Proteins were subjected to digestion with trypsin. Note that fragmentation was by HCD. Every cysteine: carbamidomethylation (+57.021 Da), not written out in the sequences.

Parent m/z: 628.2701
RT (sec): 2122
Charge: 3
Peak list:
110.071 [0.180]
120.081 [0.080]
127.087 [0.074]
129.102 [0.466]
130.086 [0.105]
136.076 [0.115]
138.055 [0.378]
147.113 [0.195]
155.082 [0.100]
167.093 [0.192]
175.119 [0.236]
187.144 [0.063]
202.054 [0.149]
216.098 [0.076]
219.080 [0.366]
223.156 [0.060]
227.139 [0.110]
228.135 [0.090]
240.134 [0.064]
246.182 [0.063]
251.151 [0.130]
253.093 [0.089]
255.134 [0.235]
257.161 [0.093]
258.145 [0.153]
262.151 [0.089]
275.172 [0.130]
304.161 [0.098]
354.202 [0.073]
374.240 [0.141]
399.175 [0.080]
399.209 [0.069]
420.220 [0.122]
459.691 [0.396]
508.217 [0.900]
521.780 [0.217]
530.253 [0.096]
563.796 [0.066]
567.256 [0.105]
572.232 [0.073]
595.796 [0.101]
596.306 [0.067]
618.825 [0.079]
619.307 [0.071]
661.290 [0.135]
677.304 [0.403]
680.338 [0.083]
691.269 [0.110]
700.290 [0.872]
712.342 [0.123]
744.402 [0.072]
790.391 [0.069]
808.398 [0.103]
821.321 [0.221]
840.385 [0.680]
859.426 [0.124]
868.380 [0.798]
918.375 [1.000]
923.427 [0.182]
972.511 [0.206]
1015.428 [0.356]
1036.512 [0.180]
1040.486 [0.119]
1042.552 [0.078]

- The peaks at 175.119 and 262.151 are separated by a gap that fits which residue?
  With a residue mass of 87.032, serine (S) matches the gap of 87.032.

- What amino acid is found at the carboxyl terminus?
  Arginine, i.e. R.

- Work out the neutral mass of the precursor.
  Computed: 1881.788 Da. Method: (m/z − 1.00728) × 3.

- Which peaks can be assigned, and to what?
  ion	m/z
H immonium	110.071
int(GP-CO)	127.087
int(GP)	155.082
y1	175.119
y2	262.151
b7^2+	399.175
y3	399.209
y7^2+	459.691
y8^2+	508.217
y4	530.253
b4	572.232
y5	661.290
b6	700.290
y6	821.321
a8	840.385
b8	868.380
y7	918.375
y8	1015.428

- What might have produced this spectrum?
  [+42.0106]-ERDEAGPAPPCMMHSR
Assignment confidence: very strong
Alternative assignments: none found

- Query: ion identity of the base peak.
  The annotation at m/z 918.375 is y7, which stands for the last 7 residues (PCMMHSR), charge 1+.

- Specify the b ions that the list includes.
  b4, b6, b7 and b8.

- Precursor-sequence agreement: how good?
  Referenced to the computed m/z of 628.2713, the error is -1.9 ppm.

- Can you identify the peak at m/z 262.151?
  m/z 262.151 represents y2, namely the last 2 residues (SR), charge 1+.